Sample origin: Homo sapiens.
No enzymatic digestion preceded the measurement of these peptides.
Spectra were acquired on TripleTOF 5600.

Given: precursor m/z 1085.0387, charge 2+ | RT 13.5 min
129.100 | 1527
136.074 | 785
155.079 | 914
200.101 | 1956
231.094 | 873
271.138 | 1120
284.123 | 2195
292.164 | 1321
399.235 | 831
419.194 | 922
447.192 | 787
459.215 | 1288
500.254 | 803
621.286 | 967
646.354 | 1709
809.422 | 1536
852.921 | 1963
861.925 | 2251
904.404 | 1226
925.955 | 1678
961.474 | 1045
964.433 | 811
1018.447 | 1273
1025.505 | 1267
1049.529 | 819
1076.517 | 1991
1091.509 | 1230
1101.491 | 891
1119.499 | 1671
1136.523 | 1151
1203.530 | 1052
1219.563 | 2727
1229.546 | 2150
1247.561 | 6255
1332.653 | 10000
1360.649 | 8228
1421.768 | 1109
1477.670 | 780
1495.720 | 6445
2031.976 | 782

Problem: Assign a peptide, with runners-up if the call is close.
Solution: GPEYWDRNTQIYKAQAQT (0.99)

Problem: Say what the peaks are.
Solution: 646.354 (y6) | 809.422 (y7 +Y) | 1421.768 (y12) | 284.123 (b3 +GPE) | 447.192 (b4 +Y) | 904.404 (b7 +WDR) | 1018.447 (b8 +N) | 1119.499 (b9 +T) | 1247.561 (b10 +Q) | 1360.649 (b11 +I) | 861.925 (b14++ +YKA) | 925.955 (b15++ +Q) | 961.474 (b16++ +A) | 1025.505 (b17++ +Q) | 500.254 (y5-H2O) | 1101.491 (b9-H2O) | 1229.546 (b10-H2O) | 852.921 (b14-H2O++) | 2031.976 (b17-H2O) | 419.194 (a4) | 1091.509 (a9) | 1219.563 (a10) | 1332.653 (a11) | 1076.517 (precursor-NH3++) | 200.101 (int AQ) | 271.138 (int AQA) | 292.164 (int YK) | 399.235 (int KAQA) | 621.286 (int YWDR)

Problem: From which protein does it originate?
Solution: HLA class I histocompatibility antigen, B alpha chain (HLA-B, P01889), residues 80 to 97.